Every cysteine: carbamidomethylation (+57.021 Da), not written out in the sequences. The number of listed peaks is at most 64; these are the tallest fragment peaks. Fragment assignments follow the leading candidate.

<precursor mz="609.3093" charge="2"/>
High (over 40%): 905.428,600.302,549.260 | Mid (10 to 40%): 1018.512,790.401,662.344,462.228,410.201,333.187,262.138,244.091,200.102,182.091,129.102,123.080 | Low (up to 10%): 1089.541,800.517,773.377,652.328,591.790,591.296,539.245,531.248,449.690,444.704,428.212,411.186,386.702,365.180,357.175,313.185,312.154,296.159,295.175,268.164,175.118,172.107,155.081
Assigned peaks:
m/z 600.302: precursor-H2O 2+
m/z 549.260: y5
m/z 905.428: y8
m/z 662.344: y6
m/z 1018.512: y9
m/z 790.401: y7
m/z 182.091: b2-H2O
m/z 244.091: int DQ
m/z 410.201: b4-H2O
m/z 333.187: y3
m/z 200.102: b2
m/z 462.228: y4
m/z 313.185: b3
m/z 411.186: b4-NH3
m/z 172.107: a2
m/z 296.159: b3-NH3
m/z 428.212: b4
m/z 773.377: y7-NH3
m/z 295.175: b3-H2O
m/z 175.118: y1
m/z 539.245: b5-NH3
m/z 357.175: int IDQ
m/z 652.328: b6-NH3
m/z 531.248: y5-H2O
m/z 444.704: y8-NH3 2+
m/z 386.702: y7-H2O 2+
m/z 1089.541: y10
Proposed peptide: QAIDQLSESAR (0.99)
Modifications: none
Chemical formula: C49H84N16O20
Precursor mass error: -0.6 ppm
Explained intensity: 85%
Bonds covered: 9 of 10
Source protein: Hydrolase (MSMEG_6112, A0R595)
Position in protein: 38-48
Taxon: Mycolicibacterium smegmatis
Measured neutral mass: 1216.604 Da

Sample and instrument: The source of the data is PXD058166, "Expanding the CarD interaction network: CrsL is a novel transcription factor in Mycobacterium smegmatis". Species sampled: Mycolicibacterium smegmatis. Conditions of this sample: material: cells; genotype: wild type (untagged); time: stationary phase (24 h); medium: Middlebrook 7H9 with 0.2% glycerol and 0.05% Tween 80; extract: anti-FLAG immunoprecipitation eluate. Cleavage enzyme: trypsin. Acquisition: HCD on Orbitrap Fusion Lumos.